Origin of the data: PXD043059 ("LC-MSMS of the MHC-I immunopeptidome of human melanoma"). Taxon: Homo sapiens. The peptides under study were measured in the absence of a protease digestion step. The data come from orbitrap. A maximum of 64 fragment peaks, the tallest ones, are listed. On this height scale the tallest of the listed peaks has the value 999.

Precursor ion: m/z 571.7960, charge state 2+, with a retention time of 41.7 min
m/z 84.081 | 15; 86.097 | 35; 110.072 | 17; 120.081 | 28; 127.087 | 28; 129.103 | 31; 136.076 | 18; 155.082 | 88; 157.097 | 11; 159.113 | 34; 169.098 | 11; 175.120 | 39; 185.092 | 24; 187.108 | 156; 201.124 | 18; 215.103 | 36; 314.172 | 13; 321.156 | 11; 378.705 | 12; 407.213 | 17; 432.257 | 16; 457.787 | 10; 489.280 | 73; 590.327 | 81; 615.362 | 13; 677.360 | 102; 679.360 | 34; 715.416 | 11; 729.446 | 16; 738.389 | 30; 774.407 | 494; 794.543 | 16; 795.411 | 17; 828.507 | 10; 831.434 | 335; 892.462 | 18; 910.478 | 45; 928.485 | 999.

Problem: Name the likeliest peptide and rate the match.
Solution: DVPGPSTGGSLR
Posterior probability: 99%

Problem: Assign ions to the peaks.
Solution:
y10: 928.485
y8: 774.407
y9: 831.434
a2: 187.108
y7: 677.360
PG internal: 155.082
y6: 590.327
y5: 489.280
y10-18: 910.478
y1: 175.120
b2: 215.103
imm(L/I): 86.097
PG-28 internal: 127.087
PS internal: 185.092
SL internal: 201.124
y9-18(2+): 407.213
y4: 432.257
y8-18(2+): 378.705
PS-28 internal: 157.097

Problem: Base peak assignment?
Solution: The ion y10 gives the peak at m/z 928.485; it corresponds to the last 10 residues (PGPSTGGSLR), charge 1+.